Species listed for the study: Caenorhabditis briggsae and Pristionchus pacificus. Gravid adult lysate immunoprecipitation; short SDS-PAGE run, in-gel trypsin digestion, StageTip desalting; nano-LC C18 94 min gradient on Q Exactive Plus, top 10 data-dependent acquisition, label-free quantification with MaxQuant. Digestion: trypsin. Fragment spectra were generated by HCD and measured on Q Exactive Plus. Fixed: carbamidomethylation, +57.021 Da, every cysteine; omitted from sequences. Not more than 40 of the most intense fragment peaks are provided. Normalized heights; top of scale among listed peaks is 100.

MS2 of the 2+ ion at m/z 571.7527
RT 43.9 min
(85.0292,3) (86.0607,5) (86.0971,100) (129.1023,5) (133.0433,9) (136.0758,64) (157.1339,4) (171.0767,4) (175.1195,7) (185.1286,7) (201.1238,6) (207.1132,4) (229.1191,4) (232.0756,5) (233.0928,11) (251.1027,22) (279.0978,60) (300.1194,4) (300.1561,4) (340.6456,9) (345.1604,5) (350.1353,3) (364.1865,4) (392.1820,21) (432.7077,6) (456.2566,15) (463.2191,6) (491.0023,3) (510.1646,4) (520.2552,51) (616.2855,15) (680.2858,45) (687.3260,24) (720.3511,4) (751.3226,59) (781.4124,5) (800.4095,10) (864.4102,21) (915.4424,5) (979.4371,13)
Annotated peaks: 86.10 = imm. L/I | 133.04 = imm. C(cam) | 136.08 = imm. Y | 157.13 = int IA-CO | 175.12 = y1 | 185.13 = int IA | 201.12 = int DI-CO | 229.12 = int DI | 232.08 = int AC | 251.10 = a2 | 279.10 = b2 | 300.16 = int DIA | 340.65 = y5^2 | 345.16 = int IAC | 364.19 = a3 | 392.18 = b3 | 432.71 = y7^2 | 456.26 = y4-CH4SO | 463.22 = b4 | 520.26 = y4 | 616.29 = y5-CH4SO | 680.29 = y5 | 687.33 = y6-CH4SO | 751.32 = y6 | 800.41 = y7-CH4SO | 864.41 = y7 | 915.44 = y8-CH4SO | 979.44 = y8
Assignment: YDIACPM(+15.99)TR (99%)
PTMs: oxidation on M7 | Elemental formula: C47H75N13O16S2 | Monoisotopic mass: 1141.4896 Da | Mass error: +1.1 ppm | Explained intensity: 92% | Measured neutral mass: 1141.491 Da